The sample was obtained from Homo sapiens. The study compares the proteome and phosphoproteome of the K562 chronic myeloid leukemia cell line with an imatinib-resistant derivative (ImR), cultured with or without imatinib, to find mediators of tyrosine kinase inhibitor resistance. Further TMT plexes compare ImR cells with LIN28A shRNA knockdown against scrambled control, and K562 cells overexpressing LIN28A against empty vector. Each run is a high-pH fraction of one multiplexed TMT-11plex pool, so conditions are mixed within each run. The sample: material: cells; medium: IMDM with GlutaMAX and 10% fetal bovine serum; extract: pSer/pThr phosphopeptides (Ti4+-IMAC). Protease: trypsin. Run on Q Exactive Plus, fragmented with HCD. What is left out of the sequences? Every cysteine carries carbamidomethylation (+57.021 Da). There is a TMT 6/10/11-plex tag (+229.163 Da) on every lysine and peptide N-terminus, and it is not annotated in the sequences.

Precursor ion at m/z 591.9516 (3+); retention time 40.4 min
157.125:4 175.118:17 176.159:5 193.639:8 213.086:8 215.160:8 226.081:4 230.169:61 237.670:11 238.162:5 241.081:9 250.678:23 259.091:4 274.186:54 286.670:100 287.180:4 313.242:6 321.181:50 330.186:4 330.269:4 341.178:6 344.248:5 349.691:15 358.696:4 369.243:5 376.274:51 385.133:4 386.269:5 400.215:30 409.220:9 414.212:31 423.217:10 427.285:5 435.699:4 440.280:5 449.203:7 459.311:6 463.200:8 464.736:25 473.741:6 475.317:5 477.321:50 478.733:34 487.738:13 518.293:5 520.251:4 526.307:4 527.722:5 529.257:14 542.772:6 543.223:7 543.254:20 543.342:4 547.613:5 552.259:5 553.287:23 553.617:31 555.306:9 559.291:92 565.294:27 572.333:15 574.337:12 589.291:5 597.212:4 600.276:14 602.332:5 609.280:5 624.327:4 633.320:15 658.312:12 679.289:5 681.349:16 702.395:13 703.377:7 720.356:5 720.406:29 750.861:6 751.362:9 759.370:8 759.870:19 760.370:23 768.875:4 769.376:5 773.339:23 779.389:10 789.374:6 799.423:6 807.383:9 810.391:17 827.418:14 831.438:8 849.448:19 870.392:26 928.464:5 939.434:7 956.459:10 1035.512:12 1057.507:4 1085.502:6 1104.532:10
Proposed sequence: RADS[Phospho]GEEENTK
Certainty: 0.99
Chemical formula: C63[13C]8H119N18[15N]2O30P
Theoretical neutral mass: 1772.8348 Da
Error: -1.0 ppm
Explained intensity: 52%
Bond coverage: 7 of 10
Source protein: Protein PBDC1 (PBDC1, Q9BVG4)
Precursor neutral mass: 1772.833 Da
Residues whose order the peaks leave open: A2-D3, G5-E6, E8-N9
Ion assignments:
* 286.670 = b3++
* 559.291 = parent-H3PO4+++
* 230.169 = cleaved tag
* 376.274 = y1
* 477.321 = y2
* 321.181 = b4-H3PO4++
* 478.733 = b7-H3PO4++
* 414.212 = b6-H3PO4++
* 720.406 = y4
* 543.254 = b8-H3PO4++
* 849.448 = y5
* 349.691 = b5-H3PO4++
* 572.333 = b3
* 600.276 = b9-H3PO4++
* 827.418 = b6-H3PO4
* 702.395 = y4-H2O
* 1035.512 = y7
* 574.337 = y3-NH3
* 1104.532 = y8-H3PO4
* 956.459 = b7-H3PO4
* 241.081 = EE-H2O internal
* 555.306 = b3-NH3
* 463.200 = b6++
* 831.438 = y5-H2O
* 193.639 = b1++
* 703.377 = y4-NH3
* 459.311 = y2-H2O
* 1085.502 = b8-H3PO4
* 527.722 = b7++
* 440.280 = b2-NH3
* 386.269 = b1
* 259.091 = EE internal
* 287.180 = y3-H2O++